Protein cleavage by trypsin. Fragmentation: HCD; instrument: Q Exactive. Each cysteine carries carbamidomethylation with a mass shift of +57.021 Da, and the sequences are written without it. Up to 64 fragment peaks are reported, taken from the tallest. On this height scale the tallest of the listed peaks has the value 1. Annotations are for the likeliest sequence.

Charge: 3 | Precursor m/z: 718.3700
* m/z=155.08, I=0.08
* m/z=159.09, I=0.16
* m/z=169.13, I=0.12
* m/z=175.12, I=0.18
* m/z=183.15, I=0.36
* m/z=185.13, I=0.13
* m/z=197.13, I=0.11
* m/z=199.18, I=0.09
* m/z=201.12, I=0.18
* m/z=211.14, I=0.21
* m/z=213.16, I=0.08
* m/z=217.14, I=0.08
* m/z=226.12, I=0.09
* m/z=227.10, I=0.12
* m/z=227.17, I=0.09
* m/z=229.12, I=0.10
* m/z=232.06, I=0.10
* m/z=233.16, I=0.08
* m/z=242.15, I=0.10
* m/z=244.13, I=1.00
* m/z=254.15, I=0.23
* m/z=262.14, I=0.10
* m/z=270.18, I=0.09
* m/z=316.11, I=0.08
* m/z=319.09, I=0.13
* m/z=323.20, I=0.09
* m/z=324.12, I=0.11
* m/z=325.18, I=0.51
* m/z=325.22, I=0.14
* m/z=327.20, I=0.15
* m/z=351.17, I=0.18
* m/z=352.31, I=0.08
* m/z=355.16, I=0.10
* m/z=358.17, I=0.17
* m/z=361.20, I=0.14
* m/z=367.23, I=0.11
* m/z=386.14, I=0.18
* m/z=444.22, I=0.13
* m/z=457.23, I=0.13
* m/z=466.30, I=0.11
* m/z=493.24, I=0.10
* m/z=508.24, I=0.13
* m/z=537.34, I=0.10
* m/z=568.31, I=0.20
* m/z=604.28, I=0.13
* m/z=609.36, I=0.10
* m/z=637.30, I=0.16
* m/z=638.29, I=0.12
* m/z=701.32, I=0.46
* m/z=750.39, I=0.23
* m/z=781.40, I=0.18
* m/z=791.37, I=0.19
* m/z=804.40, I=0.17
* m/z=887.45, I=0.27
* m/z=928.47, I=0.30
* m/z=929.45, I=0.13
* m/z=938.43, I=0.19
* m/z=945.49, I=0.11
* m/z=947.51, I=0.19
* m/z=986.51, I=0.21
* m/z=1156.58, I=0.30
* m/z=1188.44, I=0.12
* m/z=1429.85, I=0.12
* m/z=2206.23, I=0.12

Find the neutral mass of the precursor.
It is 2152.088 Da, since (m/z − 1.00728) × 3 gives that value.

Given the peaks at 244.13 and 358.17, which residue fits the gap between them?
Spacing 114.04 -> asparagine (N), residue mass 114.04.

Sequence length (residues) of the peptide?
It has 20 residues.

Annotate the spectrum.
{"155.08": "b2", "226.12": "y2-H2O", "227.10": "y2-NH3", "244.13": "y2", "254.15": "b3", "316.11": "internal AED", "325.18": "internal PIN", "358.17": "y3", "466.30": "b5", "537.34": "b6", "568.31": "y5", "609.36": "internal PVVLAE", "781.40": "b8", "928.47": "b9", "1156.58": "b11"}

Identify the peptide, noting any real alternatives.
GPVVLAEDFLDIMGQPINPQ (confidence 98%)

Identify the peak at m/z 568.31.
m/z 568.31: y5, the last 5 residues (PINPQ), charge 1+.

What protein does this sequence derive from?
V-type proton ATPase subunit B, brain isoform (ATP6V1B2, P21281), residues 142 to 161.

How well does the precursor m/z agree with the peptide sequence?
theoretical_mz=718.3698; error=+0.3 ppm.

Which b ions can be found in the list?
b2, b3, b5, b6, b8, b9 and b11.